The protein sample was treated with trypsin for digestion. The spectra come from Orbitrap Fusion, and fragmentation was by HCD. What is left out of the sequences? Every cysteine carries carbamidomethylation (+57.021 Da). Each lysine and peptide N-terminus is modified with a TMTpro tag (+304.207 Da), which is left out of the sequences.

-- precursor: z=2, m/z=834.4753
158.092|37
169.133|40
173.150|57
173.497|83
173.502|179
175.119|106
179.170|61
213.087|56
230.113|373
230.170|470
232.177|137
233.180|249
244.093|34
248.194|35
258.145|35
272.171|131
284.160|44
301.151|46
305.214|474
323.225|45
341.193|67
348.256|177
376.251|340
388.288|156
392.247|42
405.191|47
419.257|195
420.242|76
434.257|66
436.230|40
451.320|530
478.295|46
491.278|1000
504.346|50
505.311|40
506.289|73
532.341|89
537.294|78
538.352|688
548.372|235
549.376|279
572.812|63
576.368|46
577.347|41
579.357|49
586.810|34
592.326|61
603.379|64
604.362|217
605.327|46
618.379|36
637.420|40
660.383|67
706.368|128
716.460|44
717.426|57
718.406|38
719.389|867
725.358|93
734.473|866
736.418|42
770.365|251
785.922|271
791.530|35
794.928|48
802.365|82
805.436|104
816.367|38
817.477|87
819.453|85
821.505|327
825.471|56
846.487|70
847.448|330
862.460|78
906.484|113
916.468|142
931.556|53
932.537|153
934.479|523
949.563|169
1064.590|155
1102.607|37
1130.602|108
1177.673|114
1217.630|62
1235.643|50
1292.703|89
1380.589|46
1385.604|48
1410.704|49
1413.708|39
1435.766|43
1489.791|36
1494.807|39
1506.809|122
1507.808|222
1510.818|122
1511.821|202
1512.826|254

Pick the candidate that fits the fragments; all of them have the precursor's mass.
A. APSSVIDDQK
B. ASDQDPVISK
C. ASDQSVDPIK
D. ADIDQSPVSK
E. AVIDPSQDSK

ADIDQSPVSK, candidate D. Matched b and y ions: 4 for A, 7 for B, 5 for C, 17 for D and 6 for E.

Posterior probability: 99%
Fragment assignments:
y1 451.320
y2 538.352
y3 637.420
y4 734.473
y5 821.505
y6 949.563
y7 1064.590
y8 1177.673
y9 1292.703
b1 376.251
b2 491.278
b3 604.362
b4 719.389
b5 847.448
b6 934.479
b8 1130.602
b9 1217.630
y4-18 716.460
y6-18 931.556
y6-17 932.537
b6-18 916.468
a1 348.256
a3 576.368
a5 819.453
a6 906.484
a8 1102.607
precursor-18^2 825.471
int(DQ) 244.093
int(SPV) 284.160
tag ion 305.214